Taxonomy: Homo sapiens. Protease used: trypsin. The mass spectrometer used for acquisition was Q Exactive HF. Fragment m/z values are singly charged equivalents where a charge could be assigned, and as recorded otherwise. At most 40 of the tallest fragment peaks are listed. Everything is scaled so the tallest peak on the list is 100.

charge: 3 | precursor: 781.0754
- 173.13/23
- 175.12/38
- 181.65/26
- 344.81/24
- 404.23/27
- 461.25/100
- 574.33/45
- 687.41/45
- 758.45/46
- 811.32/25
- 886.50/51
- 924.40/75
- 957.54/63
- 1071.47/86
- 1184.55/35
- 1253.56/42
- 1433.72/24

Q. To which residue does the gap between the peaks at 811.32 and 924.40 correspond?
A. Delta = 113.08; match: leucine or isoleucine (L/I) (residue mass 113.08).

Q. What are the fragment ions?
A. {"y1": 175.12, "y4": 404.23, "y5": 461.25, "y6": 574.33, "y7": 687.41, "y8": 758.45, "y9": 886.50, "y10": 957.54, "b8": 811.32, "b9": 924.40, "b10": 1071.47, "b11": 1184.55, "b12-H2O": 1253.56}

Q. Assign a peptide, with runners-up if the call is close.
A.
  DGADIHSDLFISIAQALLGGTAR: secure, 99%

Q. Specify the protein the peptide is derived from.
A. DnaJ homolog subfamily A member 3, mitochondrial (DNAJA3, Q96EY1), residues 342 to 364.

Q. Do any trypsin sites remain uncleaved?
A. None.